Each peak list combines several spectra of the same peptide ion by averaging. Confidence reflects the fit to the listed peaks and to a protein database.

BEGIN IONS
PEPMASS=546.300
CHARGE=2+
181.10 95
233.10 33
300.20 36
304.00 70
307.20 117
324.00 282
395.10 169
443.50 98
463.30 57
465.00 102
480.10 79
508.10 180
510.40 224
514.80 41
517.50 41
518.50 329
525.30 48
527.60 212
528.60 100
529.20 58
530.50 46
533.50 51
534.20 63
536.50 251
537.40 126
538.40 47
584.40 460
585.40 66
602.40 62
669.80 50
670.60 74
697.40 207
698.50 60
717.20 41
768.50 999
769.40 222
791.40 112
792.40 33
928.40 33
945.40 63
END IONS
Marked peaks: y5 584.40; y6 697.40; y7 768.50; y8++ 465.00; b2 324.00; b3 395.10; b4 508.10; b8 945.40; a4 480.10; y5 13C 585.40; y6 13C 698.50; y7 13C 769.40
Best candidate: YC(+57.02)ALPQIVK, probability 0.99
Formula: C50H82N12O13S
Calculated monoisotopic mass: 1090.5845 Da
Intensity explained: 53%
Bonds covered: 5 of 8
Source protein: Phytanoyl-CoA dioxygenase, peroxisomal (Phyh, P57093)
Location: 133-141
Organism: Rattus norvegicus
Residues whose order the peaks leave open: P5-V8

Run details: The analysed material came from Rattus norvegicus. Dissociation method: CID. Expect fragment mass errors of up to 0.5 m/z.